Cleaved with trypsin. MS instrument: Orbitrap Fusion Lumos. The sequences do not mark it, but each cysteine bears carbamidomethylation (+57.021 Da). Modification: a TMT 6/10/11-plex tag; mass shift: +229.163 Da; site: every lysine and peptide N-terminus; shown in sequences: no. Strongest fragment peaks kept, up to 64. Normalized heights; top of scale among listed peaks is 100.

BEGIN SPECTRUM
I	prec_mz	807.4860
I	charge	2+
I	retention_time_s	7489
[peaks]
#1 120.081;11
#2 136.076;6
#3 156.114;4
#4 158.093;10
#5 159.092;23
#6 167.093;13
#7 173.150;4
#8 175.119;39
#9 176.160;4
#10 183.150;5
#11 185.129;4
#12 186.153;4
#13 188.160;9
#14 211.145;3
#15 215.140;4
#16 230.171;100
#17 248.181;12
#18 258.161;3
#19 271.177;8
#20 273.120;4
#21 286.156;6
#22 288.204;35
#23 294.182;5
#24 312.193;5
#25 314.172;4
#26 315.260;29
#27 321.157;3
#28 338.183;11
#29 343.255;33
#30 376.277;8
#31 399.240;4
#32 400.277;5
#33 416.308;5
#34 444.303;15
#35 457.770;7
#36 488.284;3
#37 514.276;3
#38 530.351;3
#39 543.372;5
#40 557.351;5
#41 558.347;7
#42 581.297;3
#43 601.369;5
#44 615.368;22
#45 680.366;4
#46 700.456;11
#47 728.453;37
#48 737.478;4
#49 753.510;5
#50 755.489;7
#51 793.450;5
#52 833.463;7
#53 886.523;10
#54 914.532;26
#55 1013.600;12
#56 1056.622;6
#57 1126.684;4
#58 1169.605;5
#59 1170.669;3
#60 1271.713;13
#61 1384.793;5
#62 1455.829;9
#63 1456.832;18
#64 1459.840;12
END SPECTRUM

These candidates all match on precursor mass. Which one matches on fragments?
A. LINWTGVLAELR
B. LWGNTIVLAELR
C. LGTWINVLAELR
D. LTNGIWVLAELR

D.

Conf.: high
Labelled peaks: [(158.093, "y(1)-NH3"), (159.092, "imm W"), (175.119, "y(1)"), (185.129, "LA internal"), (230.171, "tag ion"), (258.161, "WV-CO internal"), (271.177, "y(2)-NH3"), (273.120, "TNG internal"), (286.156, "WV internal"), (288.204, "y(2)"), (314.172, "LAE internal"), (315.260, "a(1)"), (343.255, "b(1)"), (399.240, "y(3)-H2O"), (416.308, "a(2)"), (444.303, "b(2)"), (488.284, "y(4)"), (530.351, "a(3)"), (558.347, "b(3)"), (601.369, "y(5)"), (615.368, "b(4)"), (700.456, "a(5)"), (728.453, "b(5)"), (886.523, "y(7)"), (914.532, "b(6)"), (1013.600, "b(7)"), (1056.622, "y(9)"), (1126.684, "b(8)"), (1170.669, "y(10)"), (1271.713, "y(11)")]